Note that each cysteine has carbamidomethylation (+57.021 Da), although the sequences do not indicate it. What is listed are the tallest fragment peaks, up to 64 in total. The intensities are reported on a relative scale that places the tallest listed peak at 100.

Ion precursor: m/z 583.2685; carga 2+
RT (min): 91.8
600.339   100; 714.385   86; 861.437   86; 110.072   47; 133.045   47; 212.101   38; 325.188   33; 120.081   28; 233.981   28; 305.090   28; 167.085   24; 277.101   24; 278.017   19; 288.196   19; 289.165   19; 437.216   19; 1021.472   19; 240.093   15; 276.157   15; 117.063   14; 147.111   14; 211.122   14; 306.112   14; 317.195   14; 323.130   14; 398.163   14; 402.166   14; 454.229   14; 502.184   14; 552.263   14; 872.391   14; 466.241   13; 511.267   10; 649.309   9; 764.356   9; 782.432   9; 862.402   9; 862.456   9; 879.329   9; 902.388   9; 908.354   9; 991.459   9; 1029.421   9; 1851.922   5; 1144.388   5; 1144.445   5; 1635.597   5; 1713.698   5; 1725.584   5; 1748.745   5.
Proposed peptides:
1. SGCFNPNLEK (almost certain, 99%)
Molecular formula: C49H76N14O17S
Backbone bonds with an ion: 6 of 9
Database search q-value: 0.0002
Measured neutral mass: 1164.522 Da
Order taken from the database: S1-G2, P6-L8
Peak identities:
120.081,F immonium
147.111,y1
276.157,y2
277.101,a3
305.090,b3
325.188,int. PNL
454.229,int. PNLE
600.339,y5
714.385,y6
861.437,y7
1021.472,y8

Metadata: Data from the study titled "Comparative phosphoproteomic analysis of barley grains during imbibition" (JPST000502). Conditions of this sample: organism: Hordeum vulgare; strain: Golden Promise; material: embryo; extract: phosphopeptide enrichment (HAMMOC, titania). Proteolysis: trypsin. Note that the instrument was TripleTOF 5600.